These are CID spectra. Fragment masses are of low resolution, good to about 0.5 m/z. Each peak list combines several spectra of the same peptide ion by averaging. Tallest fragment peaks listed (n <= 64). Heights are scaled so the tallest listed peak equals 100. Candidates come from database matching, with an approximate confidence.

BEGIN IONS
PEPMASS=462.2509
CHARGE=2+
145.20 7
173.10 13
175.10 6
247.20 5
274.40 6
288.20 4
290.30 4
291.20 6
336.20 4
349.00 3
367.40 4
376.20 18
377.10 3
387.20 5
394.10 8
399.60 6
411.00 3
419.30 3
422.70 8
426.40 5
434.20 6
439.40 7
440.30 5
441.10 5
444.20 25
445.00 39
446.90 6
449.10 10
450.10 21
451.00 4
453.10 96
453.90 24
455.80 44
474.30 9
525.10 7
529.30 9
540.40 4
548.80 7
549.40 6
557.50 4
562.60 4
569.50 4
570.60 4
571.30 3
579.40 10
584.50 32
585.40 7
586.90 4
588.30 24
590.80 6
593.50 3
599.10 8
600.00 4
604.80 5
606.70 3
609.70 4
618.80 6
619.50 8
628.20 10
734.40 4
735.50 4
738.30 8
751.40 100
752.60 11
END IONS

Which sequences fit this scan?
TAYNSLVR
Posterior probability: 0.99

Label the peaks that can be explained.
751.40 -> y6 | 453.10 -> prec-18^2+ | 588.30 -> y5 | 450.10 -> b4 | 376.20 -> y6^2+ | 173.10 -> b2 | 752.60 -> y6 isotope | 474.30 -> y4 | 175.10 -> y1 | 387.20 -> y3 | 336.20 -> b3 | 734.40 -> y6-17 | 451.00 -> b4 isotope | 571.30 -> y5-17

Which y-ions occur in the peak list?
y1, y3, y4, y5 and y6.

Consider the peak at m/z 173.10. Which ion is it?
The ion at m/z 173.10 is b2, corresponding to the first 2 residues (TA), charge 1+.

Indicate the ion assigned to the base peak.
m/z 751.40, ion y6, the last 6 residues (YNSLVR), charge 1+.

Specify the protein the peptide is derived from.
Ubiquitin-conjugating enzyme E2 16 (ubc16, Q9P6I1), residues 138 to 145.